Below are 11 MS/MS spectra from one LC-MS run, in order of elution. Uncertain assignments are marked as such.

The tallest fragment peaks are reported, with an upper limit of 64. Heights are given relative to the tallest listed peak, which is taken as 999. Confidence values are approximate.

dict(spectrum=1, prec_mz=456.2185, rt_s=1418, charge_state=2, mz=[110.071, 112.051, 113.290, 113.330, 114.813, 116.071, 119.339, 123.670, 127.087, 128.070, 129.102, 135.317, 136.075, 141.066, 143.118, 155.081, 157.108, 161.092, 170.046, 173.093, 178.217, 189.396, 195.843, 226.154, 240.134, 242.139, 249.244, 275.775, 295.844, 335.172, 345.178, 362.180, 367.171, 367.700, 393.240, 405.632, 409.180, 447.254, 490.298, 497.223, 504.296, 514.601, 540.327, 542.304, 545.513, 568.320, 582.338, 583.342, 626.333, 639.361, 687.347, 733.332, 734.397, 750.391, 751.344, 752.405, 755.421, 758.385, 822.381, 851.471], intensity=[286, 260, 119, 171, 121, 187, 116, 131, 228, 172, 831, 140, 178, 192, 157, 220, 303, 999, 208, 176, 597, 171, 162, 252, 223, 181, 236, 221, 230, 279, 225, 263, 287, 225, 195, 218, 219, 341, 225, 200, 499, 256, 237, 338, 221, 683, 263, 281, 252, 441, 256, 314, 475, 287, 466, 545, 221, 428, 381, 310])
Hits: {"KPGYM[+15.9949]GTAA": "toss-up, 45%", "something unlisted": "toss-up, 55%"}
Peak assignments: 136.075 imm(Y) | 161.092 y2+ | 226.154 b2+ | 367.171 b7-H2O++ | 687.347 b7-CH4SO+ | 733.332 b7-H2O+ | 751.344 b7+ | 758.385 b8-CH4SO+ | 822.381 b8+

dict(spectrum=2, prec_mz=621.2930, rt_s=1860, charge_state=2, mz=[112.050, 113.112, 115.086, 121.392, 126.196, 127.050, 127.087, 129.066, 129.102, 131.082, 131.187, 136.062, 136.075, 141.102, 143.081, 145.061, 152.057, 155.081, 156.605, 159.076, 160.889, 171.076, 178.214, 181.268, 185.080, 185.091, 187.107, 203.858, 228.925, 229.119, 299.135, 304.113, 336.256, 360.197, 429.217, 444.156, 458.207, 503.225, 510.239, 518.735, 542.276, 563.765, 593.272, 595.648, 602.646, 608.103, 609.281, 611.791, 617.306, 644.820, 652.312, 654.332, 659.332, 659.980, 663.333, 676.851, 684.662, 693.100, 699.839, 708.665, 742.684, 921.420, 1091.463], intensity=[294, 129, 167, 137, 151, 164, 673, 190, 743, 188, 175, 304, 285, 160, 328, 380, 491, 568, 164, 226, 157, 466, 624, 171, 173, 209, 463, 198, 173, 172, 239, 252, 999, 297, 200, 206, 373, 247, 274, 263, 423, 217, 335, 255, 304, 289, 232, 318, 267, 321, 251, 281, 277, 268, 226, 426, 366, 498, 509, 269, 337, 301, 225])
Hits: unassigned

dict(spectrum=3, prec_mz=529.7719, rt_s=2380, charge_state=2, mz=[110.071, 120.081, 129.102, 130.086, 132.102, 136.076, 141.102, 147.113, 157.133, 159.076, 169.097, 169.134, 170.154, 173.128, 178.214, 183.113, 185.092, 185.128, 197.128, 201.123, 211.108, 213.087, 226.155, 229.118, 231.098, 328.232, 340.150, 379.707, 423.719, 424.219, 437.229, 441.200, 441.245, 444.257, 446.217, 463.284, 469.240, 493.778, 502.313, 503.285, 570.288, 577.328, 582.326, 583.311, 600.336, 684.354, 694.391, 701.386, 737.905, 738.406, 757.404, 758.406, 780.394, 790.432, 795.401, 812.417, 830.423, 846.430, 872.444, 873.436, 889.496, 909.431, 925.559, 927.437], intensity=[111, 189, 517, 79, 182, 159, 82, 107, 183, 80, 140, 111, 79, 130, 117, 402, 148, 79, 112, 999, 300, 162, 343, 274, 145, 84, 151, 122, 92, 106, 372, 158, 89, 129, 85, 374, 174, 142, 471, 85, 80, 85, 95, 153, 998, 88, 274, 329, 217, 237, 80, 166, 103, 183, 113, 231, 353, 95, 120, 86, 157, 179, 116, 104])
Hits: {"EVETPKNEL": "near certain, 98%"}
Explained intensity: 40%
Taxon: Homo sapiens
Peak assignments: 132.102 y1+ | 201.123 a2+ | 211.108 b2-H2O+ | 229.118 b2+ | 340.150 b3-H2O+ | 441.200 b4-H2O+ | 441.245 internal-TPKN | 469.240 internal-PKNE | 503.285 y4+ | 582.326 y5-H2O+ | 583.311 y5-NH3+ | 600.336 y5+ | 684.354 b6+ | 701.386 y6+ | 780.394 b7-H2O+ | 812.417 y7-H2O+ | 830.423 y7+ | 909.431 b8-H2O+ | 927.437 b8+

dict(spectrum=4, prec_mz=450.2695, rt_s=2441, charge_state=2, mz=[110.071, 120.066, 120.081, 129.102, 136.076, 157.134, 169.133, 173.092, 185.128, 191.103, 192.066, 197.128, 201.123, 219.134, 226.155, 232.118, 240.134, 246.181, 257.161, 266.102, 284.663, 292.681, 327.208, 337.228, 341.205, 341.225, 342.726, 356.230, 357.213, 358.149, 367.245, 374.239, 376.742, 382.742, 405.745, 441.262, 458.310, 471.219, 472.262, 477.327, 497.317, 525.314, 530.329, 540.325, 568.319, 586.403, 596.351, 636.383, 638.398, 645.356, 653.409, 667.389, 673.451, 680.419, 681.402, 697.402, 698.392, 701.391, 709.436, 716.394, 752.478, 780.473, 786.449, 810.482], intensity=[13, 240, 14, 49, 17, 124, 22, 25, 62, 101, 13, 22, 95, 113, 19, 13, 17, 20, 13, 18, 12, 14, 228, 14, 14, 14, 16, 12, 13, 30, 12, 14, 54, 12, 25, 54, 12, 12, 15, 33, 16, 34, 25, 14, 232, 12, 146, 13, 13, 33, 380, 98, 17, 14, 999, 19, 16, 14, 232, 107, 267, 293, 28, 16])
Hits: {"LPRGSGIVT": "very likely, 90%"}
Explained intensity: 59%
Peak assignments: 120.066 y1+ | 201.123 y2-H2O+ | 219.134 y2+ | 284.663 b6++ | 341.205 b7++ | 357.213 internal-SGIV | 367.245 b3+ | 441.262 precursor-H2O++ | 540.325 a6+ | 568.319 b6+ | 653.409 a7+ | 681.402 b7+ | 752.478 a8+ | 780.473 b8+ | 786.449 y8+

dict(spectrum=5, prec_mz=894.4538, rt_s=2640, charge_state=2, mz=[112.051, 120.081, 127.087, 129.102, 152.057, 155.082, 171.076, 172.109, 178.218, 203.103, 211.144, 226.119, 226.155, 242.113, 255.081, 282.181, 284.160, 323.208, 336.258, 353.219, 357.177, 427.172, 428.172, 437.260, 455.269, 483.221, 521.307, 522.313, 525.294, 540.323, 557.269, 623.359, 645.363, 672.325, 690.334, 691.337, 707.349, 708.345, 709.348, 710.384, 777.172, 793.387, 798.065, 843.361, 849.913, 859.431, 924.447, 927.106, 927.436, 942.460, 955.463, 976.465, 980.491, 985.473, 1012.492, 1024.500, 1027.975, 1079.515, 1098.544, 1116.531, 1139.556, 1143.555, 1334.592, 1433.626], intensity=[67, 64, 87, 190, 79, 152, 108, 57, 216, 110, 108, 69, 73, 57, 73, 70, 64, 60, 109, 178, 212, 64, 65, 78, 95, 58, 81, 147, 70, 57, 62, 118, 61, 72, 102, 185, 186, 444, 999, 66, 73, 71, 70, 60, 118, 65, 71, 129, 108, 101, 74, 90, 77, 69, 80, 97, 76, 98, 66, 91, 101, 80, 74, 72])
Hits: {"PLAARYMNPELTDLPS": "toss-up, 40%", "something unlisted": "toss-up, 60%"}
Peak assignments: 203.103 y2+ | 211.144 b2+ | 282.181 b3+ | 353.219 b4+ | 709.348 y12-H2O++ | 985.473 y9+ | 1116.531 y10+ | 1143.555 b10+

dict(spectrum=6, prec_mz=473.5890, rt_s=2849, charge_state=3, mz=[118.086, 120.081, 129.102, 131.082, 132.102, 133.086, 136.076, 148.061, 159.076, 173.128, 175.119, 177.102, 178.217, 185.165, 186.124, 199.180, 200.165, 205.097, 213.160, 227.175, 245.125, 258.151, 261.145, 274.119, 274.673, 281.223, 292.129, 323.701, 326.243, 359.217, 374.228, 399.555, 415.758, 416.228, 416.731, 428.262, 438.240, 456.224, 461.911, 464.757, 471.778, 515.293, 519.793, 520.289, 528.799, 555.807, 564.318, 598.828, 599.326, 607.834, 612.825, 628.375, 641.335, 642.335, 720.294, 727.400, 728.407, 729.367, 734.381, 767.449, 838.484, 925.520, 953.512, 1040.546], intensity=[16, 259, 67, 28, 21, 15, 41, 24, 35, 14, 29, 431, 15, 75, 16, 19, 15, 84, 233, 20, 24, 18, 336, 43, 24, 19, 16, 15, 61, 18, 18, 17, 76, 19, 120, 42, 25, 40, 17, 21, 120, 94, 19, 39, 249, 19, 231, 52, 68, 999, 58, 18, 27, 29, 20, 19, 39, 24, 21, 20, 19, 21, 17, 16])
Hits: {"GFSANSARLPGVSR": "near certain, 99%"}
Explained intensity: 64%
Peak assignments: 120.081 imm(F) | 131.082 internal-SA-CO | 159.076 internal-SA | 175.119 y1+ | 177.102 a2+ | 205.097 b2+ | 245.125 y2-NH3+ | 258.151 y5++ | 274.119 b3-H2O+ | 292.129 b3+ | 428.262 y8++ | 471.778 y9++ | 515.293 y5+ | 519.793 y10-H2O++ | 520.289 y10-NH3++ | 528.799 y10++ | 555.807 y11-NH3++ | 564.318 y11++ | 598.828 y12-H2O++ | 599.326 y12-NH3++ | 607.834 y12++ | 628.375 y6+ | 767.449 y7-NH3+ | 838.484 y8-NH3+ | 925.520 y9-NH3+

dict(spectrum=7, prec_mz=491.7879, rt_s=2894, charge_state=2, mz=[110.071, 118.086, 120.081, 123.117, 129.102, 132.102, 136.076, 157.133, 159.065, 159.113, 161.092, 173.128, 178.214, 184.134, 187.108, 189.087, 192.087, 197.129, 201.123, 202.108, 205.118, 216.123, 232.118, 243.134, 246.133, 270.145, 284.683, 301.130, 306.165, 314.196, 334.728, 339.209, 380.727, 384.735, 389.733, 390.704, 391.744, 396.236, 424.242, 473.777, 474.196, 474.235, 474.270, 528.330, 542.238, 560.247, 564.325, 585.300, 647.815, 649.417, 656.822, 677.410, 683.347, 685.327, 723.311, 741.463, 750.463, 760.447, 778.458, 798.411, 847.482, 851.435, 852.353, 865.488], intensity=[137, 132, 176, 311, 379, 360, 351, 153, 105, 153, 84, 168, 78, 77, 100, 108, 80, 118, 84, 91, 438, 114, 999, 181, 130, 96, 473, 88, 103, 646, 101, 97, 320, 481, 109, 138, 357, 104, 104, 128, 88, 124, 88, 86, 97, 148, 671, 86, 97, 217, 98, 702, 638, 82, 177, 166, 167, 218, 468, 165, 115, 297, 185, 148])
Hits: {"RPAAPALTSV": "very likely, 95%"}
Explained intensity: 31%
Taxon: Homo sapiens
Peak assignments: 118.086 y1+ | 187.108 y2-H2O+ | 205.118 y2+ | 306.165 y3+ | 339.209 b7++ | 380.727 b8-H2O++ | 389.733 b8++ | 396.236 b4+ | 424.242 b9-H2O++ | 564.325 b6+ | 649.417 a7+ | 677.410 b7+ | 750.463 a8+ | 760.447 b8-H2O+ | 778.458 b8+ | 847.482 b9-H2O+ | 865.488 b9+

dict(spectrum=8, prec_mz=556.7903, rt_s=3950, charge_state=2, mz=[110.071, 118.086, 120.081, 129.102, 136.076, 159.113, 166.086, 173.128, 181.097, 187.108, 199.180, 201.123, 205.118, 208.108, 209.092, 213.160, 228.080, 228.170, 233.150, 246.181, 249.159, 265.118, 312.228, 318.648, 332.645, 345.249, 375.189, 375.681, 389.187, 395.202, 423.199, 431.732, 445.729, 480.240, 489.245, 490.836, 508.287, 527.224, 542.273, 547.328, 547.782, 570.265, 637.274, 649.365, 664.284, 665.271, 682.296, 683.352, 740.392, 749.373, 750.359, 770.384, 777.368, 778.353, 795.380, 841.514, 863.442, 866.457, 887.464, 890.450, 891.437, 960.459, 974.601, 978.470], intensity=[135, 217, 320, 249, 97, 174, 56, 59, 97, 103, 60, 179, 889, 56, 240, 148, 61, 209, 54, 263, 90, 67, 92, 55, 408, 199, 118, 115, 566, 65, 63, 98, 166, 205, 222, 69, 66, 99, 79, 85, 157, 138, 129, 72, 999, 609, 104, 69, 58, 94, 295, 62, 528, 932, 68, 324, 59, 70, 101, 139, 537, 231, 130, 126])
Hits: {"QPFGDHIISV": "near certain, 98%"}
Explained intensity: 64%
Taxon: Homo sapiens
Peak assignments: 110.071 imm(H) | 118.086 y1+ | 120.081 imm(F) | 173.128 internal-IS-CO | 187.108 y2-H2O+ | 201.123 internal-IS | 205.118 y2+ | 208.108 b2-H2O+ | 209.092 b2-NH3+ | 332.645 b6-H2O++ | 389.187 b7-H2O++ | 423.199 internal-GDHI | 445.729 b8-H2O++ | 489.245 b9-H2O++ | 527.224 b5-H2O+ | 547.782 precursor-H2O++ | 664.284 b6-H2O+ | 665.271 b6-NH3+ | 682.296 b6+ | 740.392 y7+ | 777.368 b7-H2O+ | 778.353 b7-NH3+ | 795.380 b7+ | 887.464 y8+ | 890.450 b8-H2O+ | 891.437 b8-NH3+ | 978.470 b9-NH3+

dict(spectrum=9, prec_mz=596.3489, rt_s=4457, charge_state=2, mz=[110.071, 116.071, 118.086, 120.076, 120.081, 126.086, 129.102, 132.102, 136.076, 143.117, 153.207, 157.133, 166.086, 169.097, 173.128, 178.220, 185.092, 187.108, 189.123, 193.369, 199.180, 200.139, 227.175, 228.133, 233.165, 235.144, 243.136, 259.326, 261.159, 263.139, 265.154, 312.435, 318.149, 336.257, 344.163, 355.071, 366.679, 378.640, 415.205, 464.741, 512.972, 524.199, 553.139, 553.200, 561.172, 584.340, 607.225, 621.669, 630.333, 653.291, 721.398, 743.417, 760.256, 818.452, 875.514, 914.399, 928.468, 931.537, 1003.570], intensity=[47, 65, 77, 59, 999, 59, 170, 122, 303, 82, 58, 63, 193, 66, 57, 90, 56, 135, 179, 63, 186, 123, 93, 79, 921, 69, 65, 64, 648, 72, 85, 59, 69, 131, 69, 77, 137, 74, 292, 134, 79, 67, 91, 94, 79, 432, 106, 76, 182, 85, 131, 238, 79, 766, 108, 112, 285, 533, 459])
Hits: {"FLLPHPGLQVA": "near certain, 98%"}
Explained intensity: 57%
Taxon: Homo sapiens
Peak assignments: 110.071 imm(H) | 120.081 imm(F) | 189.123 y2+ | 199.180 internal-LL-CO | 200.139 internal-QV-CO | 227.175 internal-LL | 228.133 internal-QV | 233.165 a2+ | 261.159 b2+ | 584.340 y6+ | 630.333 internal-PHPGLQ | 721.398 y7+ | 818.452 y8+ | 875.514 b8+ | 931.537 y9+ | 1003.570 b9+

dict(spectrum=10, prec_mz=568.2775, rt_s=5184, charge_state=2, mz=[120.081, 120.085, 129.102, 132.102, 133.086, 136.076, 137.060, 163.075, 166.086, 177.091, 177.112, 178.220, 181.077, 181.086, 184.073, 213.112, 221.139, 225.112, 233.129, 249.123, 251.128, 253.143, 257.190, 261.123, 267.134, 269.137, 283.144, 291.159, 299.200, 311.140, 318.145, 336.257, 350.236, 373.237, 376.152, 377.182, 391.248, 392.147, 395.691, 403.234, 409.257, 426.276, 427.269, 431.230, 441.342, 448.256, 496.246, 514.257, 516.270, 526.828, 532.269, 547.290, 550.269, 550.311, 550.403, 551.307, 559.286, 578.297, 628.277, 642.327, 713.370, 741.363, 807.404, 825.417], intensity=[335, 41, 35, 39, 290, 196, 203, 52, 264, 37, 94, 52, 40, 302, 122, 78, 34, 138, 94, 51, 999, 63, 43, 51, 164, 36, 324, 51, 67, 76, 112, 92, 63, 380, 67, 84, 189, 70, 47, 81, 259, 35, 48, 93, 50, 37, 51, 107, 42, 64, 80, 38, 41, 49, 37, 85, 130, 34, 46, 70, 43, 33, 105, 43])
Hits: {"FYPYGLQTF": "very likely, 90%"}
Explained intensity: 30%
Taxon: Homo sapiens
Peak assignments: 120.081 imm(F) | 136.076 imm(Y) | 166.086 y1+ | 249.123 y2-H2O+ | 267.134 y2+ | 283.144 a2+ | 311.140 b2+ | 318.145 internal-PYG | 377.182 y3-H2O+ | 431.230 internal-PYGL | 547.290 y5-H2O+ | 559.286 internal-PYGLQ | 628.277 b5+ | 713.370 a6+ | 741.363 b6+ | 807.404 y7-H2O+ | 825.417 y7+

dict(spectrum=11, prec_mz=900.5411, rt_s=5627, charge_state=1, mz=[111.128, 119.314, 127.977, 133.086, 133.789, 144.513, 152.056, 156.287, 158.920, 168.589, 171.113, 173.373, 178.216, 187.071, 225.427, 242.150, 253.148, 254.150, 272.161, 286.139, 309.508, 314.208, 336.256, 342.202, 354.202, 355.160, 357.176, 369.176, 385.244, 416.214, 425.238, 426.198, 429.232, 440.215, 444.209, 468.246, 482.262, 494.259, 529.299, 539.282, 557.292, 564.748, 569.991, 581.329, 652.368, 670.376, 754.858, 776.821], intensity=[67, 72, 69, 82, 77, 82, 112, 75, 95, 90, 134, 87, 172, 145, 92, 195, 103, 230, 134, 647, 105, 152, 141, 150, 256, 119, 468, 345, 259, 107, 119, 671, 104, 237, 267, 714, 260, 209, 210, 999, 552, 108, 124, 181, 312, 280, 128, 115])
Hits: {"DAVASLLIV": "very likely, 95%"}
Explained intensity: 55%
Taxon: Homo sapiens
Peak assignments: 171.113 internal-AV | 187.071 b2+ | 242.150 internal-AVA | 254.150 internal-ASL-H2O | 272.161 internal-ASL | 286.139 b3+ | 314.208 internal-SLL | 357.176 b4+ | 385.244 internal-ASLL | 416.214 a5+ | 426.198 b5-H2O+ | 444.209 b5+ | 529.299 a6+ | 539.282 b6-H2O+ | 557.292 b6+ | 652.368 b7-H2O+ | 670.376 b7+

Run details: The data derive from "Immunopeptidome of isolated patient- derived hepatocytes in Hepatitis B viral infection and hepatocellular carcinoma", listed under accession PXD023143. Organism of origin: Homo sapiens. No protease was used to prepare these peptides. Acquisition details: instrument Orbitrap Fusion Lumos, fragmentation HCD.